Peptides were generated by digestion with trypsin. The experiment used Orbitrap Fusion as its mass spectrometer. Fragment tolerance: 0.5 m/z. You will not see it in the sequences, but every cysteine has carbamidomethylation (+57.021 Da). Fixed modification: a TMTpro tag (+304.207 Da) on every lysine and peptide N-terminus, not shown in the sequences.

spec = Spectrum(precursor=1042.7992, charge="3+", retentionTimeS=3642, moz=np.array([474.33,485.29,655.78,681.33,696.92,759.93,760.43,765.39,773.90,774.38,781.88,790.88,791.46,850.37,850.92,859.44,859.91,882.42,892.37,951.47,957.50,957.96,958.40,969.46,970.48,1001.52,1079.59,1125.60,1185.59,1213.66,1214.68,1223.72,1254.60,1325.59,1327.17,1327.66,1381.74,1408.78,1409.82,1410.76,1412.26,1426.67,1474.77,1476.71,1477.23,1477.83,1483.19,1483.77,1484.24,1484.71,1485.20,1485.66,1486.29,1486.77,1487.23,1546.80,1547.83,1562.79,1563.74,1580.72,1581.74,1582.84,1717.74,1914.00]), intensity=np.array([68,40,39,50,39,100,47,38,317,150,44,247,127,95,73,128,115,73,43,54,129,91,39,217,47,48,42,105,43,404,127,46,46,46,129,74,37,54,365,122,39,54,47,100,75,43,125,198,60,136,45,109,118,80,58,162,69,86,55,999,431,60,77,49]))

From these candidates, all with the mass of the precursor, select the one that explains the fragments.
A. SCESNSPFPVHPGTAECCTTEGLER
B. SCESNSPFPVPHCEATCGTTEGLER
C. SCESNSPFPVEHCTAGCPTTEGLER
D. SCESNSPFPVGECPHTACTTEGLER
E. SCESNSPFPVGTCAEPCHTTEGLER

(A)
Matches (b and y ions) = 26 for A, 16 for B, 15 for C, 15 for D and 15 for E.

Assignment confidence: 99%
Fragment assignments: 474.33 (y4) | 1125.60 (y9) | 1254.60 (y10) | 1325.59 (y11) | 1426.67 (y12) | 1483.77 (y13) | 1580.72 (y14) | 790.88 (y14^2+) | 1717.74 (y15) | 1914.00 (y17) | 957.50 (y17^2+) | 1079.59 (y19^2+) | 1223.72 (y22^2+) | 681.33 (b3) | 882.42 (b5) | 969.46 (b6) | 1213.66 (b8) | 1409.82 (b10) | 1546.80 (b11) | 773.90 (b11^2+) | 1001.52 (b16^2+) | 1327.17 (b21^2+) | 1412.26 (b23^2+) | 1476.71 (b24^2+) | 1562.79 (y14-18) | 781.88 (y14-18^2+) | 951.47 (b6-18) | 1185.59 (a8) | 1381.74 (a10) | 859.44 (y15^2+ or y23^3+) | 970.48 (b6 isotope) | 1214.68 (b8 isotope) | 1410.76 (b10 isotope) | 1547.83 (b11 isotope) | 1581.74 (y14 isotope)